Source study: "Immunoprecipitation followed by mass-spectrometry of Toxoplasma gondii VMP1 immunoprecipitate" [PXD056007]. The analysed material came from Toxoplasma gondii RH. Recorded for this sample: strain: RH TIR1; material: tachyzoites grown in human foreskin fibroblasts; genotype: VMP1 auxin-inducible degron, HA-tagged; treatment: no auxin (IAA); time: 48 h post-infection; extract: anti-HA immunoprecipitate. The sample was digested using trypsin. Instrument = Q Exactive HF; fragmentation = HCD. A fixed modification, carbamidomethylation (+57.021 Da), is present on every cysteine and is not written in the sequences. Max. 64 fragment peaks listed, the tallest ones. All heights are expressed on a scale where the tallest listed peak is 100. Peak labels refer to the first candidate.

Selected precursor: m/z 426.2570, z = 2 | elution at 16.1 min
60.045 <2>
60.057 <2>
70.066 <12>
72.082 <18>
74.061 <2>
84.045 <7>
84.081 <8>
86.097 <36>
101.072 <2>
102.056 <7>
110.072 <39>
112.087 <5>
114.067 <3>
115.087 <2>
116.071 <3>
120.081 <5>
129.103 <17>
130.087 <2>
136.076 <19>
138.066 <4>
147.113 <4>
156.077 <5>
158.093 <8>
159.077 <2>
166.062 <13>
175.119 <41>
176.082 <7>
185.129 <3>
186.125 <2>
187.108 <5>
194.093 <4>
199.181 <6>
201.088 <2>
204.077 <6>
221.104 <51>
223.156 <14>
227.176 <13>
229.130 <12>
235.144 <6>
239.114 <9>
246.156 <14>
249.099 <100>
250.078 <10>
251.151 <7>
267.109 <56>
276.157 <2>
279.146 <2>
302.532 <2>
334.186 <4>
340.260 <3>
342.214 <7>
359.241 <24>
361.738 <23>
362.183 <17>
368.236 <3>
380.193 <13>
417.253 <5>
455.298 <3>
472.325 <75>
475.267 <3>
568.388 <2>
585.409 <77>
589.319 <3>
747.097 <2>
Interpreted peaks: y1 (175.119), y2 (246.156), y3 (359.241), y4 (472.325), y5 (585.409), y6++ (361.738), b2 (267.109), b3 (380.193), y1-NH3 (158.093), y2-NH3 (229.130), y3-NH3 (342.214), y4-NH3 (455.298), y5-NH3 (568.388), b2-H2O (249.099), b3-H2O (362.183), b4-H2O (475.267), a1 (102.056), a2 (239.114), p-H2O++ (417.253), IA internal (185.129), LL-CO internal (199.181), HL-CO internal (223.156), LL internal (227.176), HL internal (251.151), LLI internal (340.260), immonium E-H2O (84.045), immonium L/I (86.097), immonium H (110.072), immonium R-NH3 (112.087)
Candidate: EHLLIAR [50%] / EHLLLAR [50%]
The sequence fits with Ile and with Leu.